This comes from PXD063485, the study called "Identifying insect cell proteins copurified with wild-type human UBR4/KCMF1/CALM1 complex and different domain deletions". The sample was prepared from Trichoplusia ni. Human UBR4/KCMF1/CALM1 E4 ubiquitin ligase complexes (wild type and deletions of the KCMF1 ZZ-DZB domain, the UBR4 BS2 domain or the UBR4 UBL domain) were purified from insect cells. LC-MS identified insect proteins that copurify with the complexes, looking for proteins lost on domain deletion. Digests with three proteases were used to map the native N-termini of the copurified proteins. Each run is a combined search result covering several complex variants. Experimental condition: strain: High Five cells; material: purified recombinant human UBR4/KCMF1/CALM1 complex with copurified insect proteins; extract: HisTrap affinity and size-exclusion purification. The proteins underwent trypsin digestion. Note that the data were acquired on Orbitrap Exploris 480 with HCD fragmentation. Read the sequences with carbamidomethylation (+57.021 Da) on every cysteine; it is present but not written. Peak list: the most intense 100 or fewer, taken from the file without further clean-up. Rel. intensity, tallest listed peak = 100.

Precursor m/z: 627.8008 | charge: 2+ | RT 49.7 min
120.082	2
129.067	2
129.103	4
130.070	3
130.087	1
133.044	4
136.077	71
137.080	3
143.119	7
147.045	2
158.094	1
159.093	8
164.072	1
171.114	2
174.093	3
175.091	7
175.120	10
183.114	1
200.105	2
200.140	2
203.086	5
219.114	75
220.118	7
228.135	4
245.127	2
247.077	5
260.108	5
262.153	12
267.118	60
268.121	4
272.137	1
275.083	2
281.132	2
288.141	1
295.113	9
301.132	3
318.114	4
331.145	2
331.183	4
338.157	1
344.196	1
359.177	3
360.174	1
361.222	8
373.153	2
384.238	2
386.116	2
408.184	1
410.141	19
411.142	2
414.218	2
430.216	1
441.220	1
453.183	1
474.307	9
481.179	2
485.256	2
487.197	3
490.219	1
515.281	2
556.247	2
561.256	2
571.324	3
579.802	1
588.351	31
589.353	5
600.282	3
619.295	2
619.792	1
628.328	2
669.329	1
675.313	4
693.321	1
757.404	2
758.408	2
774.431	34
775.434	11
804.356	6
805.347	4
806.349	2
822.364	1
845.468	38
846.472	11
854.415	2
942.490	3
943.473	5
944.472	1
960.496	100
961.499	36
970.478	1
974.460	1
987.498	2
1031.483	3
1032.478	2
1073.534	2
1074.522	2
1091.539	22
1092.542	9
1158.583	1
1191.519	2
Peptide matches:
1. YMDAWNLVSR	99%
PTMs: none | Theoretical neutral mass: 1253.5863 Da | Share of listed intensity explained: 73% | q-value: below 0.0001 | Organism: Trichoplusia ni | Observed mass: 1253.587 Da | Stretches of unproven order: none
Matched peaks:
136.077 → Y immonium
137.080 → Y immonium isotope
158.094 → y1-NH3
159.093 → W immonium
175.120 → y1
200.140 → int(NL-CO)
228.135 → int(NL)
245.127 → y2-NH3
247.077 → int(MD)
262.153 → y2
267.118 → a2
268.121 → a2 isotope
295.113 → b2
301.132 → int(WN)
318.114 → int(MDA)
344.196 → y3-NH3
361.222 → y3
373.153 → int(DAW)
410.141 → b3
411.142 → b3 isotope
414.218 → int(WNL)
453.183 → a4
474.307 → y4
481.179 → b4
485.256 → int(AWNL)
487.197 → int(DAWN)
571.324 → y5-NH3
588.351 → y5
589.353 → y5 isotope
619.295 → precursor-NH3^2
619.792 → precursor-NH3^2 isotope
757.404 → y6-NH3
758.408 → y6-NH3 isotope
774.431 → y6
775.434 → y6 isotope
845.468 → y7
846.472 → y7 isotope
942.490 → y8-H2O
943.473 → y8-NH3
944.472 → y8-NH3 isotope
960.496 → y8
961.499 → y8 isotope
1073.534 → y9-H2O
1091.539 → y9
1092.542 → y9 isotope